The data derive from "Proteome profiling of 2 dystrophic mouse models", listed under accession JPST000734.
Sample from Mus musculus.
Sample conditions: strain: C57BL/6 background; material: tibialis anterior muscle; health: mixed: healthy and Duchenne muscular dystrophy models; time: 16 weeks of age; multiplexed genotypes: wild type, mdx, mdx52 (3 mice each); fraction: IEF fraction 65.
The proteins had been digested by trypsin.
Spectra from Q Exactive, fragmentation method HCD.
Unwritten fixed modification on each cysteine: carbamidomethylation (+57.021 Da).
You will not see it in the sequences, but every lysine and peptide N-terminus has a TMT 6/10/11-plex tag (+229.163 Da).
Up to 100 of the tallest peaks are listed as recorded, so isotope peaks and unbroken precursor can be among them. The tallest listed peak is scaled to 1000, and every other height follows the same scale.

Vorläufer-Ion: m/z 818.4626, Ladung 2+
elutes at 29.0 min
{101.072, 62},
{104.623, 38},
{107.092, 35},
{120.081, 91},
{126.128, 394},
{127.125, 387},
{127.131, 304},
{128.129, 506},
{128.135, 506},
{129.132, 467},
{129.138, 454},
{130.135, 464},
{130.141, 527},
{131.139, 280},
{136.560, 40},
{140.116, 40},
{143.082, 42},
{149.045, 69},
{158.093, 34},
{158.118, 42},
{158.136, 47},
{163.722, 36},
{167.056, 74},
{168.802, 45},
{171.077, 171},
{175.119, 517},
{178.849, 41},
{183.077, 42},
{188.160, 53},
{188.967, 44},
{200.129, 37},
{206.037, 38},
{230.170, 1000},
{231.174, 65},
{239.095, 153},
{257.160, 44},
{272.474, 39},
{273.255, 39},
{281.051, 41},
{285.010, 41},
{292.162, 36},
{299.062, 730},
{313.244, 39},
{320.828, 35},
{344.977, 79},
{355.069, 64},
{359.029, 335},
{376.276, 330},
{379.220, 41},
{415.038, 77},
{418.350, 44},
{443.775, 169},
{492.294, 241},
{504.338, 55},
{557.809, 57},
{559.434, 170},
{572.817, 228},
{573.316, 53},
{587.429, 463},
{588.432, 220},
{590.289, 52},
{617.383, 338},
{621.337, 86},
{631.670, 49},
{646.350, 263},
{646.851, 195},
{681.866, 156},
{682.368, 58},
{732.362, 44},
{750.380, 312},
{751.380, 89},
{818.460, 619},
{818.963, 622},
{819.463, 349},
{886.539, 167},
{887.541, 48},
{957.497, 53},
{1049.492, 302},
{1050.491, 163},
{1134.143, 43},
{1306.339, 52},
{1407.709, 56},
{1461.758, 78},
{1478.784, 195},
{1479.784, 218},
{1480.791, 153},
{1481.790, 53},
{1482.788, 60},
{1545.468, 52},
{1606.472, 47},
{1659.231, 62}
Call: KPSDEEFAVR - 0.99
Calculated mass: 1634.9034 Da
Error: +4.4 ppm
Share of listed intensity explained: 69%
Cleavages seen: 7 of 9
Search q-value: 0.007
Species: Mus musculus
Residues whose order the peaks leave open: P2-D4
Annotation:
175.12: y1
492.29: y4
621.34: y5
750.38: y6
1049.49: y9
587.43: b1
886.54: b4
572.82: b6++
646.35: b7++
681.87: b8++
158.09: y1-NH3
257.16: y2-NH3
732.36: y6-H2O
559.43: a1
818.46: prec++
120.08: imm(F)
230.17: intact tag
126.13: reporter ion
127.13: reporter ion
127.13: reporter ion
128.13: reporter ion
128.14: reporter ion
129.13: reporter ion
129.14: reporter ion
130.14: reporter ion
130.14: reporter ion
131.14: reporter ion
231.17: intact tag isotope
573.32: b6++ isotope
588.43: b1 isotope
646.85: b7++ isotope
682.37: b8++ isotope
751.38: y6 isotope
818.96: prec++ isotope
819.46: prec++ 2nd isotope
887.54: b4 isotope
1050.49: y9 isotope